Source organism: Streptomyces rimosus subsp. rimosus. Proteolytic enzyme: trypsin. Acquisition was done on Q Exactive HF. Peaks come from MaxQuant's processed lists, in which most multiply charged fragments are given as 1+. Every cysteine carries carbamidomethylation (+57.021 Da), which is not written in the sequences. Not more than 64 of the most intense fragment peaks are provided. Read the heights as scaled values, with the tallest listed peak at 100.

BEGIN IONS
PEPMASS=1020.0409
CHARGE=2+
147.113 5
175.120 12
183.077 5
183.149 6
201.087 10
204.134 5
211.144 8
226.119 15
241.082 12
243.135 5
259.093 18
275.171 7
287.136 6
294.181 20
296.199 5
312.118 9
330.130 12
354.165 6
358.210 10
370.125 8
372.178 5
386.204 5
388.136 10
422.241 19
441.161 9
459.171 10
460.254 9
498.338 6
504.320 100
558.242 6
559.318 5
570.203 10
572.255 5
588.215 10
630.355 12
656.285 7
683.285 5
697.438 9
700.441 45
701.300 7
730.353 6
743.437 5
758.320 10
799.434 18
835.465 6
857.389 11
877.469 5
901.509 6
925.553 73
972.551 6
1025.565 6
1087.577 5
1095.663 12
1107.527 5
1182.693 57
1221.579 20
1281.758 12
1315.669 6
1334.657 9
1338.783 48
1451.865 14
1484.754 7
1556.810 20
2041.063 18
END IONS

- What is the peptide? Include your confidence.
  EAEEELGVSGLPQPVPLFK
Match probability: 0.99
Competing matches: nothing close

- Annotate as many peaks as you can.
  147.113 (y1), 183.077 (b2-H2O), 183.149 (internal LP-CO), 201.087 (b2), 211.144 (internal LP), 226.119 (internal PQ), 241.082 (internal EE-H2O), 243.135 (internal EL), 259.093 (internal EE), 294.181 (y2), 312.118 (b3-H2O), 330.130 (b3), 354.165 (internal EEL-H2O), 358.210 (internal PLF), 370.125 (internal EEE-H2O), 372.178 (internal EEL), 388.136 (internal EEE), 422.241 (internal PQPV), 441.161 (b4-H2O), 459.171 (b4), 504.320 (y4), 570.203 (b5-H2O), 588.215 (b5), 683.285 (b6-H2O), 700.441 (y6), 701.300 (b6), 758.320 (b7), 857.389 (b8), 925.553 (y8), 1095.663 (y10), 1182.693 (y11), 1281.758 (y12), 1338.783 (y13), 1451.865 (y14)

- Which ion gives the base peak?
  m/z 504.320 is labelled y4, which refers to the last 4 residues (PLFK), charge 1+.

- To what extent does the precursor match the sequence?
  The m/z should be 1020.0384 in theory, so the error is +2.4 ppm.